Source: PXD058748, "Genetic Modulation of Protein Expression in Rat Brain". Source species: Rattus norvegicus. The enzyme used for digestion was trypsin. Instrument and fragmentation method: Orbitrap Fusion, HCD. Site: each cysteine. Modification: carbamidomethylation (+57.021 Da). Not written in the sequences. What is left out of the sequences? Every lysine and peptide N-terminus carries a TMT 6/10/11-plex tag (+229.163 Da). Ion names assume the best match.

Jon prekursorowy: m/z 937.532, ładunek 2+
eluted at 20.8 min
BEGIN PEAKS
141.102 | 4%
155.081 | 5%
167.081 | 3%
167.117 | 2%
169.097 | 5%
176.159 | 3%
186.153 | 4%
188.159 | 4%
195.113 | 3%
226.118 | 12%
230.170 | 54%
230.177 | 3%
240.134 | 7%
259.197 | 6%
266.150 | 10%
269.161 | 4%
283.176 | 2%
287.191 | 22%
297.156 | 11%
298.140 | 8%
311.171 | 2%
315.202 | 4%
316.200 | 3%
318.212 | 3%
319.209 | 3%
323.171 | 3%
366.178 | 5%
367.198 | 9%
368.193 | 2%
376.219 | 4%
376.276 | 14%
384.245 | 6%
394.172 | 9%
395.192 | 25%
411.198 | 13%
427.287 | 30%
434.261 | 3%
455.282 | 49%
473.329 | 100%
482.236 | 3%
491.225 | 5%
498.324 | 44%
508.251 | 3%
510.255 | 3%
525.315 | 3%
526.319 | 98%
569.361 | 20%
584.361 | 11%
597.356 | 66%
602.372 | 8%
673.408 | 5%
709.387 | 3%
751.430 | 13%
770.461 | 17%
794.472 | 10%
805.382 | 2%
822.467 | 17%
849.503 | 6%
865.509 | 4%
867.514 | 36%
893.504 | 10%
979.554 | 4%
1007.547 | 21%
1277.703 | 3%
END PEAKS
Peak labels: 376.276 (y1 +K), 473.329 (y2 +P), 602.372 (y3 +E), 673.408 (y4 +A), 770.461 (y5 +P), 867.514 (y6 +P), 1277.703 (y11), 287.191 (b1 +G), 384.245 (b2 +P), 455.282 (b3 +A), 526.319 (b4 +A), 597.356 (b5 +A), 751.430 (b7 +PG), 822.467 (b8 +A), 893.504 (b9 +A), 1007.547 (b10 +N), 584.361 (y3-H2O), 849.503 (y6-H2O), 259.197 (a1), 427.287 (a3), 498.324 (a4), 569.361 (a5), 794.472 (a8), 865.509 (a9), 979.554 (a10), 141.102 (int. PA-CO), 155.081 (int. PG), 167.117 (int. PP-CO), 169.097 (int. PA), 195.113 (int. PP), 226.118 (int. APG), 240.134 (int. PAA), 266.150 (int. PPA), 297.156 (int. AAPG), 298.140 (int. PAE), 311.171 (int. PAAA), 395.192 (int. PPAE), 411.198 (int. PGAAN), 508.251 (int. PGAANP), 230.170 (intact tag)
What it could be:
1. GPAAAPGAANPPAEPK (0.99)
PTMs: only the fixed ones | Theoretical neutral mass: 1873.0463 Da | Share of listed intensity explained: 90% | Source protein: Ubiquilin 2 (Ubqln2, D4AA63) | Taxon: Rattus norvegicus | Residues the ladder does not order: P6-G7